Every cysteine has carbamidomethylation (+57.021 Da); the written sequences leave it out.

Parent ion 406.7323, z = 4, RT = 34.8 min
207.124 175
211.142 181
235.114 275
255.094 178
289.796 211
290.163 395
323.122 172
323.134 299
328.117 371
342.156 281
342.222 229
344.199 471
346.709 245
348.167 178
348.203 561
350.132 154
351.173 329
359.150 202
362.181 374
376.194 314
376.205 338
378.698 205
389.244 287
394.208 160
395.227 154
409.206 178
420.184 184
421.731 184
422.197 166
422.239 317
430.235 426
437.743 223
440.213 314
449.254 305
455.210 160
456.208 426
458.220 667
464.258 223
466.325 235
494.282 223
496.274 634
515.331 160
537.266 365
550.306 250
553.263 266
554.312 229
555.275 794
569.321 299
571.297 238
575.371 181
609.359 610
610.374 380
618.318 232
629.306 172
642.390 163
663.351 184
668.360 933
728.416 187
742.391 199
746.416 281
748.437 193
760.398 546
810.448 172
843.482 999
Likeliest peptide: LPDDKVIPHLTTFK (0.99)
Mods: none
Precursor mass error: -1.9 ppm
Share of listed intensity explained: 28%
Protein match: Cytochrome b (CCNA_00506, A0A0H3C607)
Position in protein: 359-372
Organism: Caulobacter vibrioides
Order not fixed by the main ion series: L1-P2, D3-V6, T12-K14
Matched peaks:
ion	m/z
y3+	395.227
y4+	496.274
y5+	609.359
y6+	746.416
y7++	422.239
b2+	211.142
b6+	668.360
int. IPH	348.203
int. PDDK	456.208
int. DDKV	458.220
int. PDDKV	555.275

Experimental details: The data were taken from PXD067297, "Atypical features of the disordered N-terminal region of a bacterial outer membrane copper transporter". Organism: Caulobacter vibrioides NA1000. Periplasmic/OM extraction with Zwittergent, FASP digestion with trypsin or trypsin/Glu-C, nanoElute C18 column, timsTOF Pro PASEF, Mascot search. Experimental condition: strain: NA1000; medium: PYE. Enzyme used for proteolysis: trypsin. Source instrument: timsTOF Pro.